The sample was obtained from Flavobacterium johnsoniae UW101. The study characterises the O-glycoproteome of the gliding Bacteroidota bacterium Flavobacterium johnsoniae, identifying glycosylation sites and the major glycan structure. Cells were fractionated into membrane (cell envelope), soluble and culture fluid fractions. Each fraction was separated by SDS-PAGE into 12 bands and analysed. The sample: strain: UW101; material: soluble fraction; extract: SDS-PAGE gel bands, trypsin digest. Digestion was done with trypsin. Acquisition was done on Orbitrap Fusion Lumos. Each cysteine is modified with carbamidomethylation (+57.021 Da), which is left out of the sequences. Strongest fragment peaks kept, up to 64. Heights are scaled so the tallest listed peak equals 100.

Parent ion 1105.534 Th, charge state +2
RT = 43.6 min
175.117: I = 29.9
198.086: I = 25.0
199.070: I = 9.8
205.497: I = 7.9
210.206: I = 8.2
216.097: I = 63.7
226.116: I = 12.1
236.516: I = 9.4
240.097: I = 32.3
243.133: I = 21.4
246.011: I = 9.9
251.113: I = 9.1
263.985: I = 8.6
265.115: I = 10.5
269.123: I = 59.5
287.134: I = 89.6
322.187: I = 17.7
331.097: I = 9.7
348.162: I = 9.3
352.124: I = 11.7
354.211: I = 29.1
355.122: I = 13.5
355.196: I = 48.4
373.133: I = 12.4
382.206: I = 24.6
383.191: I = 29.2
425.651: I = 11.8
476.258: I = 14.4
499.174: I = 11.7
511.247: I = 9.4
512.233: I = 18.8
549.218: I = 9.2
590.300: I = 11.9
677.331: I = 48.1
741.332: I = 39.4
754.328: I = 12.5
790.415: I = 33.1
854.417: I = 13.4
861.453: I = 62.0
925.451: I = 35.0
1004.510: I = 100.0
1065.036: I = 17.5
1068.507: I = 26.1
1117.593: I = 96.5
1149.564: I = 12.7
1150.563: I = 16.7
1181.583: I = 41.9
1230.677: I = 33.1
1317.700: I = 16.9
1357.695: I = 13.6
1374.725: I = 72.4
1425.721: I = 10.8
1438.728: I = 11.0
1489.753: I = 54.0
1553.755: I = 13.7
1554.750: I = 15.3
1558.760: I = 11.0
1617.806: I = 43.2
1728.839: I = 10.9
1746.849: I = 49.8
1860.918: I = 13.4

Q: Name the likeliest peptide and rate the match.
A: QSAIEQDGSIIE(+14.02)ALSNAM(+15.99)FR - 90%

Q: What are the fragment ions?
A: y1 175.117, b2-18 198.086, b2-17 199.070, b2 216.097, b3-18 269.123, b3 287.134, y2 322.187, internal-EQD-18 355.122, internal-EQD 373.133, b4-18 382.206, b4-17 383.191, y4-64 476.258, b5-18 511.247, b5-17 512.233, y5-64 590.300, y6-64 677.331, y6 741.332, b7-18 754.328, y7-64 790.415, y7 854.417, y8-64 861.453, y8 925.451, y9-64 1004.510, y9 1068.507, y10-64 1117.593, y10 1181.583, y11-64 1230.677, y13-64 1374.725, y13 1438.728, y14-64 1489.753, y14 1553.755, y14 M+1 1554.750, y15-64 1617.806, y16-64 1746.849